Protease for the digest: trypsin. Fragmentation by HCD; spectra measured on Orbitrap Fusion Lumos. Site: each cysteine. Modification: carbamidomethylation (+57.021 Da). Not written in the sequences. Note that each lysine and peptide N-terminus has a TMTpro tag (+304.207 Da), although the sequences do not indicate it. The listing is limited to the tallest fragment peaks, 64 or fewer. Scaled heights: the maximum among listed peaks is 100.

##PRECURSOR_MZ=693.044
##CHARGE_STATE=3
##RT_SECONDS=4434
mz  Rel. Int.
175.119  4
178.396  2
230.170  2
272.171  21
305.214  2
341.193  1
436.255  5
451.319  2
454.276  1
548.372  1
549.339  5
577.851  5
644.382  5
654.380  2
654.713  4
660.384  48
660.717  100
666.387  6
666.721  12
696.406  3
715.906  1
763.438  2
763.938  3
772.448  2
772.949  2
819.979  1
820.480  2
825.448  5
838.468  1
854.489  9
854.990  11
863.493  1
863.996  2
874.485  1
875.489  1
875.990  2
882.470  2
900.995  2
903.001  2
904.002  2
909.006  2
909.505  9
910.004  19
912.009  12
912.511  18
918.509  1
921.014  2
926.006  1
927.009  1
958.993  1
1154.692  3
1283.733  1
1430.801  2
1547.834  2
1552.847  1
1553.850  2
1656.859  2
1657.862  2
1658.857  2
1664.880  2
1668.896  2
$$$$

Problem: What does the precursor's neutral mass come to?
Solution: By the relation M = (m/z − 1.00728) × 3, M is 2076.110 Da.

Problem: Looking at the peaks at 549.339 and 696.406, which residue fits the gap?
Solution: Gap: 147.067 | Match: phenylalanine (F) | Residue mass: 147.068

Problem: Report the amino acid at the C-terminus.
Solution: Arginine, R.

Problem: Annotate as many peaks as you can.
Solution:
175.119: y1 +R
272.171: y2 +P
436.255: b1 +M
549.339: b2 +I
696.406: b3 +F
825.448: b4 +E
882.470: b5 +G
763.438: b8^2 +PNK
819.979: b9^2 +L
341.193: y3-H3PO4
454.276: y4-H3PO4
1154.692: y8-H3PO4
577.851: y8-H3PO4^2
1283.733: y9-H3PO4
1430.801: y10-H3PO4
715.906: y10-H3PO4^2
772.448: y11-H3PO4^2
854.489: b10-H3PO4^2
660.384: parent-H3PO4^3
305.214: intact tag
660.717: parent-H3PO4^3 13C
763.938: b8^2 13C
772.949: y11-H3PO4^2 13C
820.480: b9^2 13C
854.990: b10-H3PO4^2 13C

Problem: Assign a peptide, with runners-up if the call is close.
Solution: MIFEGPNKLS(ph)PR, very high

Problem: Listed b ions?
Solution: b1, b2, b3, b4, b5, b8 and b9.

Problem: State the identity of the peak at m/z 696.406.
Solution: Ion b3 is the peak at m/z 696.406: the first 3 residues (MIF), charge 1+.